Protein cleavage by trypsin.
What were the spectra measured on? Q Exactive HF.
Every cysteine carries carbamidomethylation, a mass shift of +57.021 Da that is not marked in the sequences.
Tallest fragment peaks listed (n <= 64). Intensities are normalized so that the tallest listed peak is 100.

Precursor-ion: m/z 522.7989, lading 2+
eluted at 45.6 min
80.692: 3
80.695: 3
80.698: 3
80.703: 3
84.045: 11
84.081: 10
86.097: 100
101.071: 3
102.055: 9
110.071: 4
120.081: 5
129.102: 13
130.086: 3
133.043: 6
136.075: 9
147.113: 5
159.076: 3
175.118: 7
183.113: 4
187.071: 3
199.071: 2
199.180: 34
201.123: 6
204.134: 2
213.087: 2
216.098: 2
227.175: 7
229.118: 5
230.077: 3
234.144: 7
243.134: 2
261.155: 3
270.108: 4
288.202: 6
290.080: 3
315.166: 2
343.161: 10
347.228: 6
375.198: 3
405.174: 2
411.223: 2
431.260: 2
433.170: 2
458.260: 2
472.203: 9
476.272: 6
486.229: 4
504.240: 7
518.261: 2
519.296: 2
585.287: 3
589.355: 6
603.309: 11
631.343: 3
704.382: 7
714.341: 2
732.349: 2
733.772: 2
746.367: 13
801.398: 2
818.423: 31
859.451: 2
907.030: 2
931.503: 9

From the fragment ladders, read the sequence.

In neutral form, the 2+ precursor at m/z 522.7989 has a mass of 1043.583 Da.

The y series goes from the C-terminus, and its starting value is water plus a proton (19.018):
y1 147.113: +128.095 = K
y2 234.144: +87.031 = S
y3 347.228: +113.084 = L/I
y4 476.272: +129.044 = E
y5 589.355: +113.083 = L/I
y6 704.382: +115.027 = D
y7 818.423: +114.041 = N
y8 931.503: +113.080 = L/I
The gap from the last y ion to the whole peptide (MH+) is 113.09, which corresponds to L/I

This spectrum was matched to LLNDIEISK, which has a computed mass of 1043.586 Da. Note that the steps do not separate L from I.

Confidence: 99%
Peak identities:
| m/z | ion |
|---|---|
| 147.113 | y1 |
| 234.144 | y2 |
| 347.228 | y3 |
| 476.272 | y4 |
| 589.355 | y5 |
| 704.382 | y6 |
| 818.423 | y7 |
| 931.503 | y8 |
| 227.175 | b2 |
| 129.102 | y1-H2O |
| 130.086 | y1-NH3 |
| 458.260 | y4-H2O |
| 801.398 | y7-NH3 |
| 199.180 | a2 |
| 183.113 | internal IS-H2O |
| 201.123 | internal IS |
| 229.118 | internal DI |
| 230.077 | internal ND |
| 243.134 | internal IE |
| 343.161 | internal LND |
| 472.203 | internal NDIE |
| 84.045 | imm. E-H2O |
| 84.081 | imm. K-NH3 |
| 86.097 | imm. L/I |
| 102.055 | imm. E |
Likely co-fragmented peptide: GPDYLECEVENGGK/3 at m/z 522.90, with y2 204.134, y3 261.155, b3 270.108, y4 375.198, b4 433.170, y5 504.240, y6 603.309, y7 732.349